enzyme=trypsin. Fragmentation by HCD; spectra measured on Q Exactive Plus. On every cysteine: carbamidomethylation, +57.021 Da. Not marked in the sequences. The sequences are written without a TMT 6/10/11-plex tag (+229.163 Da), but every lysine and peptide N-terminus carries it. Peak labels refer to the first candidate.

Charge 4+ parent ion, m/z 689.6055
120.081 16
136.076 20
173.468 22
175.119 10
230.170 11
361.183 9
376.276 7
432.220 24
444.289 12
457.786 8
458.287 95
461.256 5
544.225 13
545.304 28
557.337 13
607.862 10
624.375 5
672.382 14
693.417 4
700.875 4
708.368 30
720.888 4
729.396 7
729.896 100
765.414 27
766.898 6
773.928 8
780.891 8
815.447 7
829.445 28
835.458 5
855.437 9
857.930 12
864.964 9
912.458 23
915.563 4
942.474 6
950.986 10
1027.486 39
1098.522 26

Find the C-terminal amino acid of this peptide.
That is arginine (R).

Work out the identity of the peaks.
120.081 (imm. F), 136.076 (imm. Y), 175.119 (y1), 230.170 (cleaved tag), 361.183 (y3), 432.220 (y4), 458.287 (b5(2+)), 461.256 (b3), 544.225 (int(PTTED)), 545.304 (y5), 557.337 (b7(2+)), 607.862 (b8(2+)), 672.382 (b9(2+)), 708.368 (y6), 720.888 (b10-H2O(2+)), 729.896 (b10(2+)), 765.414 (b11(2+)), 829.445 (b12(2+)), 855.437 (y7), 864.964 (b13(2+)), 912.458 (y8), 915.563 (b5), 942.474 (b15-NH3(2+)), 950.986 (b15(2+)), 1027.486 (y9), 1098.522 (y10)

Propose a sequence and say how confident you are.
SSGPKPTTEDAQAN(deam)GFYIAGER
Probability correct: 99%
Not ruled out: none found

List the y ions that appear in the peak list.
y1, y3, y4, y5, y6, y7, y8, y9 and y10.

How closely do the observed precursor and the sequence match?
Calculated m/z 689.6039 implies an error of +2.3 ppm.

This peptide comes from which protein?
Profilin (CTHT_0032700, G0S593, Chaetomium thermophilum), residues 57 to 78.

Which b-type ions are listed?
b3, b5, b7, b8, b9, b10, b11, b12, b13 and b15.